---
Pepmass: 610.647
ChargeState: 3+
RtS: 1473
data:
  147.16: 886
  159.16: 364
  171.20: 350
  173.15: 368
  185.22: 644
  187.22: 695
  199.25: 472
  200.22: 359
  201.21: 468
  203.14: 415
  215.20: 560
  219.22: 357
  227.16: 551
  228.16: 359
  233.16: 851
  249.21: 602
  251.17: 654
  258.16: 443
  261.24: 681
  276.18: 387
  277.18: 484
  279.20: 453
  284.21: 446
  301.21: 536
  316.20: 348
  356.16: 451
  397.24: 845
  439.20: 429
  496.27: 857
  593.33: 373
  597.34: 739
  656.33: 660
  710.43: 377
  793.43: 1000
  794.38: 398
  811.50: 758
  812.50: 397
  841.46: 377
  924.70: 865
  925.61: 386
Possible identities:
* KGDPEEHIITITGYEK (firm, 99%)
Modifications: none
Formula: C81H128N20O28
Theoretical neutral mass: 1828.9207 Da
Bonds covered: 11 of 15
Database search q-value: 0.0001
Species: Apis mellifera
Neutral mass: 1828.919 Da
Residues whose order the peaks leave open: K1-D3, P4-E6
Fragment ions: y1 147.16 | y2 276.18 | y3 439.20 | y4 496.27 | y5 597.34 | y6 710.43 | y7 811.50 | y8 924.70 | b3 301.21 | b6 656.33 | b7 793.43 | b7(2+) 397.24 | b7 13C 794.38 | y7 13C 812.50 | y8 13C 925.61

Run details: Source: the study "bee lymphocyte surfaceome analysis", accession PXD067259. organism=Apis mellifera. Recorded for this sample: material: hemocytes; extract: cell-surface tryptic shaving peptides. Proteolytic enzyme: trypsin. Setup: Orbitrap Exploris 240, HCD. Fragments were measured at unit resolution, so match them within 0.5 m/z.